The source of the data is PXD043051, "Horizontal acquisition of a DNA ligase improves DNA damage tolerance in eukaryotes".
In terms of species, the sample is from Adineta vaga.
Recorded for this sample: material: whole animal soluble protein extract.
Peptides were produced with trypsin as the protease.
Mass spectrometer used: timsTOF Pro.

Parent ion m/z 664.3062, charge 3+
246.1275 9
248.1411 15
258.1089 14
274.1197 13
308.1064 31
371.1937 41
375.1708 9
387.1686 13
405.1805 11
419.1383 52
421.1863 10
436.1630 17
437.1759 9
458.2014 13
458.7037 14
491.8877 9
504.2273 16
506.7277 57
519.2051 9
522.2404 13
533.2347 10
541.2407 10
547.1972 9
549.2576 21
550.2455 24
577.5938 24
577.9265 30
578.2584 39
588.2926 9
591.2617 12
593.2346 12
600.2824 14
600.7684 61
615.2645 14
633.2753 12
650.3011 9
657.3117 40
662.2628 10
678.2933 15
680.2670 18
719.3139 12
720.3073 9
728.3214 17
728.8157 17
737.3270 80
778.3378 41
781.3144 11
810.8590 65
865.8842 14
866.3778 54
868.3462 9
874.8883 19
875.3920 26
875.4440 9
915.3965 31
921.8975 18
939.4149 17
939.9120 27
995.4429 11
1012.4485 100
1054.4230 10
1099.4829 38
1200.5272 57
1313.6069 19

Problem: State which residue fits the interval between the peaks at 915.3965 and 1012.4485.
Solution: Gap 97.0520: proline (P), residue mass 97.0528.

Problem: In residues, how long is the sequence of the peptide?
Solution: Number of residues: 16.

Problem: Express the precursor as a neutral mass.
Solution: 1989.897 Da, calculated as (m/z − 1.00728) × 3.

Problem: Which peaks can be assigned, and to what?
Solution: y6 778.3378 | y7 915.3965 | y7++ 458.2014 | y8 1012.4485 | y8++ 506.7277 | y9 1099.4829 | y9++ 550.2455 | y10 1200.5272 | y10++ 600.7684 | y11 1313.6069 | y11++ 657.3117 | y12++ 737.3270 | y13++ 810.8590 | y14++ 874.8883 | y15++ 939.4149 | b3 371.1937 | b5 678.2933 | y9-H2O++ 541.2407 | y12-H2O++ 728.3214 | y12-NH3++ 728.8157 | y14-H2O++ 865.8842 | y14-NH3++ 866.3778 | b7-NH3 875.3920 | a5 650.3011 | internal C(cam)I-CO 246.1275 | internal EQ 258.1089 | internal C(cam)I 274.1197 | internal FC(cam) 308.1064 | internal C(cam)IT 375.1708 | internal EQF-H2O 387.1686 | internal EQF 405.1805 | internal QFC(cam) 436.1630 | internal SPHD 437.1759 | internal FC(cam)IT 522.2404 | internal PHDNE 593.2346 | internal PHDNES 680.2670 | y7++ isotope 458.7037 | y15++ isotope 939.9120

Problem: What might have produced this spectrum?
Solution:
1. IEQFC(cam)ITSPHDNESWK - 0.99

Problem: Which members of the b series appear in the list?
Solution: b3 and b5.

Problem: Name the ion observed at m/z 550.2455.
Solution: The identity of the m/z 550.2455 peak is y9++: the last 9 residues (SPHDNESWK), charge 2+.